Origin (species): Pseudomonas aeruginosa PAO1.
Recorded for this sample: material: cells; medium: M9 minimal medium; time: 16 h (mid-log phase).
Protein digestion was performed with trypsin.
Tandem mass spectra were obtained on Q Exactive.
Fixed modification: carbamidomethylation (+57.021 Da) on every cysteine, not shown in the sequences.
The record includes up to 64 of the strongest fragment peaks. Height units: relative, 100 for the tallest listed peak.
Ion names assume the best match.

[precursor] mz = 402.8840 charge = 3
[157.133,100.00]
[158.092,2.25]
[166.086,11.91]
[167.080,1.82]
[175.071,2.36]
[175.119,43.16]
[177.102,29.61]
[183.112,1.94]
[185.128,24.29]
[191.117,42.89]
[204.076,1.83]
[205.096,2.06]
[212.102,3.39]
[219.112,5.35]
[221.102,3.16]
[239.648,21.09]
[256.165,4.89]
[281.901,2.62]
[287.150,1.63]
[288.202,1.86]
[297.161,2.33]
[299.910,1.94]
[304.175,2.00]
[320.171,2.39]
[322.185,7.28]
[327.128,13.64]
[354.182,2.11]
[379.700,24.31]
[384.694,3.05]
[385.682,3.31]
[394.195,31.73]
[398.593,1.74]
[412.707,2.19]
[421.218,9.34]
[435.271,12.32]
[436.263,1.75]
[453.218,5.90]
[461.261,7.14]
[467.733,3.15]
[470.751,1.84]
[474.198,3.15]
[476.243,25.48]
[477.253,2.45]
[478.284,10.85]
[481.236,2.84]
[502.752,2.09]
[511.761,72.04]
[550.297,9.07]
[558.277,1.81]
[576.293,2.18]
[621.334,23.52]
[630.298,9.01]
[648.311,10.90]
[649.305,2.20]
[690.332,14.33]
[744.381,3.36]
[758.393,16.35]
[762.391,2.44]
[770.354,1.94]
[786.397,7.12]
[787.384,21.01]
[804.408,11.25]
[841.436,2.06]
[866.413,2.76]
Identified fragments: 175.119 = y1 +R | 478.284 = y3 +FR | 239.648 = y3 2+ | 297.161 = y4 2+ +D | 354.182 = y5 2+ +N | 804.408 = y6 +P | 476.243 = y7 2+ +F | 511.761 = y8 2+ +A | 185.128 = b2 +AI | 256.165 = b3 +A | 158.092 = y1-NH3 | 461.261 = y3-NH3 | 576.293 = y4-NH3 | 690.332 = y5-NH3 | 786.397 = y6-H2O | 787.384 = y6-NH3 | 394.195 = y6-NH3 2+ | 467.733 = y7-NH3 2+ | 502.752 = y8-H2O 2+ | 157.133 = a2 | 191.117 = int. AF-CO | 212.102 = int. PN | 219.112 = int. AF | 304.175 = int. FR | 327.128 = int. PND | 474.198 = int. FPND | 630.298 = int. PNDFR
Peptide call: AIAFPNDFRR, 0.99
PTMs: none | Chemical formula: C55H83N17O14 | Matched intensity: 69% | Backbone bonds with an ion: 7 of 9 | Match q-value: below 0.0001 | Species: Pseudomonas aeruginosa | Neutral mass: 1205.630 Da | Order taken from the database: A1-I2, F8-R9
Further peaks fit a co-eluting peptide: GFVM[Oxidation]HADFLR (3+, m/z 403.53): 205.096 = b2 | 288.202 = y2 | 435.271 = y3 | 550.297 = y4 | 621.334 = y5 | 758.393 = y6